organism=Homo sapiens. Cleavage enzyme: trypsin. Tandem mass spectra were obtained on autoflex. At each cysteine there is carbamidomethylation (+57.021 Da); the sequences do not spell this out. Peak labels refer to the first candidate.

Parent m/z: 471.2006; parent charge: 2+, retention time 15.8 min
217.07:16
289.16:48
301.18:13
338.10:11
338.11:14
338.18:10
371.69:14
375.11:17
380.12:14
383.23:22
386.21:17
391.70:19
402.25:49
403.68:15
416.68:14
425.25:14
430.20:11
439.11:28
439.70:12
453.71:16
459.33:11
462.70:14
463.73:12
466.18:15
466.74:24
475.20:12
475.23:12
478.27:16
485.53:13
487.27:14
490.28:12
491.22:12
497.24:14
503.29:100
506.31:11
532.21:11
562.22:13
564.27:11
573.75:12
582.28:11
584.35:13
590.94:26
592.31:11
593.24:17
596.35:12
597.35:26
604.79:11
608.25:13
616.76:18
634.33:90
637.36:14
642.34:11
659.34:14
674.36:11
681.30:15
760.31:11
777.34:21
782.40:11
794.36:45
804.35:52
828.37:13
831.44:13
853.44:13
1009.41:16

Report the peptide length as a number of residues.
A total of 8 residues.

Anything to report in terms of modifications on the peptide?
Yes. Reportable: oxidation on M1.

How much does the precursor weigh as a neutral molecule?
Evaluating 2 × (m/z − 1.00728) gives 940.387 Da.

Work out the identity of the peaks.
503.29 (y5), 634.33 (y6), 402.25 (y4), 289.16 (y3), 794.36 (y7), 439.11 (b3), 777.34 (y7-NH3), 375.11 (b3-CH4SO), 462.70 (p-NH3++)

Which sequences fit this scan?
{"M(ox)CMTLGGR": 0.99}

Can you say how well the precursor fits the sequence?
A theoretical m/z of 471.2037 puts the error at -6.6 ppm.

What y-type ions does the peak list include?
y3, y4, y5, y6 and y7.